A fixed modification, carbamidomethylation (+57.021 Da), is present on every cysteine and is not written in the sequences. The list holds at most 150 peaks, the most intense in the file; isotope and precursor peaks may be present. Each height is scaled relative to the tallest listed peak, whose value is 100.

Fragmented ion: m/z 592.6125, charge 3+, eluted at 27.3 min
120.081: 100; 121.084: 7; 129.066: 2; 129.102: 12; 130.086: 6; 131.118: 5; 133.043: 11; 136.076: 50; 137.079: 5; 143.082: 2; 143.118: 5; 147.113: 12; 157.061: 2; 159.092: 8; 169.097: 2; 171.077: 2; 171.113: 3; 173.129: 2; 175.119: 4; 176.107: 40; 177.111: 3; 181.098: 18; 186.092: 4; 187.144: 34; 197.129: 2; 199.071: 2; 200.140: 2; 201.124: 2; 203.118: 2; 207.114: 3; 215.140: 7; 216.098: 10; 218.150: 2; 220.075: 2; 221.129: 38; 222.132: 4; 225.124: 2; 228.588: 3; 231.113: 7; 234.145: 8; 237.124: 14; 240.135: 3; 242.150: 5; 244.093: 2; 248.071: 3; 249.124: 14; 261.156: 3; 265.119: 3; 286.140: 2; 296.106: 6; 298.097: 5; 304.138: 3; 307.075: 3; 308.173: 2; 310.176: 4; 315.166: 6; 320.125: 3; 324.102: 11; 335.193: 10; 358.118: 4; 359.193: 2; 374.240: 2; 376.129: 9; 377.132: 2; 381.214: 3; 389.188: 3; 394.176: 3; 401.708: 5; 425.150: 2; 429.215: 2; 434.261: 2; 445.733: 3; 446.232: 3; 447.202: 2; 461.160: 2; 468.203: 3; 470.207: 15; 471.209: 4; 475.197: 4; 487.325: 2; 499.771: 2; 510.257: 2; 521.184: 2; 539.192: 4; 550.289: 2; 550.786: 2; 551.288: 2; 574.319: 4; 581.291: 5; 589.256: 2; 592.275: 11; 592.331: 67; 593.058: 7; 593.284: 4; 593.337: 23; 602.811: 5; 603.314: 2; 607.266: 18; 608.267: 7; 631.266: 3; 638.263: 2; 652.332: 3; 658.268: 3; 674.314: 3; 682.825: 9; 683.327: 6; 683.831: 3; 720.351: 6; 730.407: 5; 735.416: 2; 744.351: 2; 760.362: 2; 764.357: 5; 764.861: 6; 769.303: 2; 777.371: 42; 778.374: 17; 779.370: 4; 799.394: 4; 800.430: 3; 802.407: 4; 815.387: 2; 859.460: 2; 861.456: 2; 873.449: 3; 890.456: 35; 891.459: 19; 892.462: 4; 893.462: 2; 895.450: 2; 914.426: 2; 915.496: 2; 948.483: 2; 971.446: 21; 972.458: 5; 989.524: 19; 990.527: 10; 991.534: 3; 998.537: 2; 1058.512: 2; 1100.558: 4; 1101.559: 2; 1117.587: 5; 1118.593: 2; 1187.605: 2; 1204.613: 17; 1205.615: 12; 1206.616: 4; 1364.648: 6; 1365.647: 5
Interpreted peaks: imm. F = 120.081 | imm. F isotope = 121.084 | y1-H2O = 129.102 | y1-NH3 = 130.086 | imm. C(cam) = 133.043 | imm. Y = 136.076 | imm. Y isotope = 137.079 | internal-LG-CO = 143.118 | y1 = 147.113 | internal-LG = 171.113 | internal-SQ = 216.098 | internal-CS-CO = 220.075 | a2 = 221.129 | a2 isotope = 222.132 | b2-H2O = 231.113 | internal-TY-CO = 237.124 | internal-CS = 248.071 | b2 = 249.124 | internal-TY = 265.119 | internal-YC-CO = 296.106 | internal-HC = 298.097 | y4²⁺ = 304.138 | internal-GLH = 308.173 | y2 = 310.176 | internal-SQV = 315.166 | internal-YC = 324.102 | internal-CSQ-H2O = 358.118 | internal-CSQ = 376.129 | internal-CSQ isotope = 377.132 | y6²⁺ = 389.188 | b3-H2O = 394.176 | internal-TYC = 425.150 | y7²⁺ = 445.733 | y7²⁺ isotope = 446.232 | internal-HCY = 461.160 | internal-GLHC = 468.203 | y3 = 470.207 | y3 isotope = 471.209 | internal-CSQV = 475.197 | internal-YCSQ = 539.192 | y4-H2O = 589.256 | y10²⁺ = 602.811 | y10²⁺ isotope = 603.314 | y4 = 607.266 | y4 isotope = 608.267 | y11-NH3²⁺ = 674.314 | y11²⁺ = 682.825 | y11²⁺ isotope = 683.327 | y11²⁺ 2nd isotope = 683.831 | y5 = 720.351 | y12²⁺ = 764.357 | y12²⁺ isotope = 764.861 | b6-H2O = 769.303 | y6 = 777.371 | y6 isotope = 778.374 | y6 2nd isotope = 779.370 | y7 = 890.456 | y7 isotope = 891.459 | y7 2nd isotope = 892.462 | y7 3rd isotope = 893.462 | y8 = 989.524 | y8 isotope = 990.527 | y8 2nd isotope = 991.534 | y9-NH3 = 1100.558 | y9-NH3 isotope = 1101.559 | y9 = 1117.587 | y9 isotope = 1118.593 | y10 = 1204.613 | y10 isotope = 1205.615 | y10 2nd isotope = 1206.616 | y11 = 1364.648 | y11 isotope = 1365.647
Assignment: FTYCSQVLGLHCYK (almost certain, 99%)
Mods: only the fixed ones | Chemical formula: C80H118N20O22S2 | Calculated monoisotopic mass: 1774.8171 Da | Error: -0.8 ppm | Matched intensity: 61% | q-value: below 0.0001 | From protein: E3 ubiquitin/ISG15 ligase TRIM25 (TRIM25, Q14258) | Taxon: Homo sapiens

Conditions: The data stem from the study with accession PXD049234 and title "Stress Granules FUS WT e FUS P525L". The sample under study is from Homo sapiens. Experimental condition: material: stress granule immunoprecipitate; genotype: FUS P525L; treatment: anti-GFP pull-down (GFP-G3BP1); stress: sodium arsenite 0.5 mM. Proteolytic enzyme: trypsin. The spectra come from Orbitrap Exploris 480, and fragmentation was by HCD.